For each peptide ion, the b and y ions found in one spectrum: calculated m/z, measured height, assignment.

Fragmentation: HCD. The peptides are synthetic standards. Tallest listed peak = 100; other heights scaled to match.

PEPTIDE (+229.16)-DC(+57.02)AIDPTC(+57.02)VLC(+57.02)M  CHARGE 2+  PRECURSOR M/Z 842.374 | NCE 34
150.058|2 y1;310.089|33 y2;345.197|9 b1;423.173|3 y3;505.228|5 b2;576.265|16 b3;689.349|28 b4;804.376|100 b5;1002.476|8 b7;1162.507|13 b8
1261.575|9 b9;1374.660|5 b10

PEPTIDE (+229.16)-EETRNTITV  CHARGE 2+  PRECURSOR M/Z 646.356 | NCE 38
118.086|10 y1;219.134|100 y2;332.218|5 y3;359.213|54 b1;373.206|60 b4^2;430.227|38 b5^2;467.254|24 y8^2;480.751|91 b6^2;488.255|80 b2;537.293|67 b7^2
587.817|92 b8^2;589.303|24 b3;745.404|6 b4;804.457|63 y7;933.500|30 y8;960.495|6 b6;1073.579|7 b7

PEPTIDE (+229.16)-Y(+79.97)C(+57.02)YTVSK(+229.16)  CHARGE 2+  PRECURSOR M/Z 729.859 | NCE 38
376.276|95 y1;463.308|100 y2;473.200|49 b1;562.376|45 y3;633.231|31 b2;663.424|46 y4;796.294|25 b3;826.487|19 y5;897.342|25 b4;986.518|38 y6
996.410|30 b5;1083.442|14 b6

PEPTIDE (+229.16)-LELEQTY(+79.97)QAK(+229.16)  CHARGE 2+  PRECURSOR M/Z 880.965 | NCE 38
343.254|54 b1;376.276|100 y1;447.313|33 y2;472.297|92 b2;575.371|24 y3;585.381|38 b3;714.424|52 b4;818.401|15 y4;842.482|26 b5;919.449|17 y5
943.530|16 b6;1186.559|6 b7;1289.634|10 y8;1314.618|6 b8;1385.655|7 b9;1418.677|6 y9

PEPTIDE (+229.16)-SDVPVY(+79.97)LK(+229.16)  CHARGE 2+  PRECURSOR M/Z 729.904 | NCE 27
317.202|8 b1;376.276|18 y1;432.229|83 b2;464.759|3 y5^2;489.360|6 y2;531.298|100 b3;727.419|5 b5;732.389|6 y3;928.511|85 y5;970.448|4 b6
1027.579|35 y6;1083.532|7 b7;1142.606|4 y7

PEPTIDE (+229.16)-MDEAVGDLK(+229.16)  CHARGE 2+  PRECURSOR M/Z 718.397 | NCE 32
361.211|20 b1;376.276|33 y1;476.238|61 b2;489.360|100 y2;604.387|8 y3;605.280|40 b3;661.408|42 y4;676.317|46 b4;760.477|20 y5;775.386|32 b5
831.514|19 y6;947.434|80 b7;960.556|25 y7;1060.518|12 b8;1075.583|16 y8

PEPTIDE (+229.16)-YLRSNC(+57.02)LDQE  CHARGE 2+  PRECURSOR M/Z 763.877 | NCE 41
148.060|4 y1;276.119|3 y2;393.234|28 b1;432.250|12 b5^2;506.318|24 b2;512.266|17 b6^2;568.808|9 b7^2;626.321|100 b8^2;662.419|2 b3;690.351|6 b9^2
749.451|2 b4;863.494|5 b5;1023.524|5 b6;1134.521|4 y9;1136.608|1 b7;1251.635|4 b8

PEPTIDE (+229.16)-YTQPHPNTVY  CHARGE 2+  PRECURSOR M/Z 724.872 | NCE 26
393.234|3 b1;428.729|10 b5^2;477.256|2 b6^2;494.281|2 b2;534.277|25 b7^2;584.801|27 b8^2;593.293|41 y5;622.340|23 b3;634.335|53 b9^2;719.393|3 b4
730.352|2 y6;827.405|6 y7;856.451|100 b5;1056.511|1 y9

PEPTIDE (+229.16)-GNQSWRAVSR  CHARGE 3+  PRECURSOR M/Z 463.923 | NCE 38
175.119|65 y1;262.151|18 y2;287.192|10 b1;294.682|5 y5^2;361.219|21 y3;387.722|11 y6^2;401.235|44 b2;431.238|10 y7^2;432.257|100 y4;479.756|35 b6^2
495.267|7 y8^2;515.275|26 b7^2;529.293|47 b3;552.289|9 y9^2;564.809|24 b8^2;608.325|47 b9^2;616.325|94 b4;802.405|7 b5

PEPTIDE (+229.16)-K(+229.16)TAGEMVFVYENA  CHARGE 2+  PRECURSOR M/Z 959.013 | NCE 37
204.098|6 y2;333.140|1 y3;538.812|100 b6^2;587.428|7 b1;588.347|99 b7^2;661.881|56 b8^2;688.476|2 b2;711.415|9 b9^2;759.513|3 b3;816.534|2 b4
945.577|13 b5;1076.617|13 b6;1175.686|11 b7;1322.754|7 b8;1421.823|2 b9

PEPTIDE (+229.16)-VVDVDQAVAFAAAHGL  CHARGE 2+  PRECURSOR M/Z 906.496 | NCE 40
189.123|2 y2;326.182|80 y3;329.239|53 b1;397.219|11 y4;428.307|31 b2;468.257|6 y5;539.294|5 y6;543.334|100 b3;642.402|48 b4;686.362|2 y7
757.429|84 b5;885.488|54 b6;956.525|78 b7;1055.593|31 b8;1126.631|26 b9;1273.699|5 b10;1344.736|4 b11;1415.773|1 b12